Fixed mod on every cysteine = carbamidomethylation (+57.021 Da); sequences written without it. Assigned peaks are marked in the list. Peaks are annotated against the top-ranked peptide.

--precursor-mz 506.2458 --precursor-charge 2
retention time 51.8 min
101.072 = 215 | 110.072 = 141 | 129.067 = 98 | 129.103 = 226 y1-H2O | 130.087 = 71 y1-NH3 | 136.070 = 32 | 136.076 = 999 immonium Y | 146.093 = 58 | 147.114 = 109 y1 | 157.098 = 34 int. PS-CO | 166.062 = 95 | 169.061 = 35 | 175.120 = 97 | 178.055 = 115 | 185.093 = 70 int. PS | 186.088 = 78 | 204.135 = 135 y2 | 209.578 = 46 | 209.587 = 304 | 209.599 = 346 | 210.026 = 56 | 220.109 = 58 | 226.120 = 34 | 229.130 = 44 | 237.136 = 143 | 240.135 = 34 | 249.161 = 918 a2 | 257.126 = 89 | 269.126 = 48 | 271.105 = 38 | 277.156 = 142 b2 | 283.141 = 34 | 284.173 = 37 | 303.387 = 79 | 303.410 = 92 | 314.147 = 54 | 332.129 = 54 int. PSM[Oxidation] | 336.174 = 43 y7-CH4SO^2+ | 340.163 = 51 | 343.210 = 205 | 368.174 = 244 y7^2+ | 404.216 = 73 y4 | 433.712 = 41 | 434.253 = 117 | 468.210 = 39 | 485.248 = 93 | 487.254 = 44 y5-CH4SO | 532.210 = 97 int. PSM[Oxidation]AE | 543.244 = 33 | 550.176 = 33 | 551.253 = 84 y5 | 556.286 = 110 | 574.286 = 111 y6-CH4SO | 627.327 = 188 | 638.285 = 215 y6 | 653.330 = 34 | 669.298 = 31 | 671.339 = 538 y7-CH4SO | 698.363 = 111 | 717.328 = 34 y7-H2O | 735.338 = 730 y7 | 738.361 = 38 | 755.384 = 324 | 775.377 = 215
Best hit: YLPSM[Oxidation]AEGK
Certainty: 0.99
Not ruled out: n/a
Modified residues: oxidation on M5
Calculated mass: 1010.4743 Da
Mass error: +2.7 ppm
Matched intensity: 54%
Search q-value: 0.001
Protein: glutaryl-CoA dehydrogenase (ETF) (152078_at, Q9VMC6)
Taxon: Drosophila melanogaster

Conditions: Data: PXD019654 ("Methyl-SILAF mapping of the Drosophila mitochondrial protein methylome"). The biological source of the sample is Drosophila melanogaster. enzyme=trypsin. For these spectra the fragmentation method was HCD.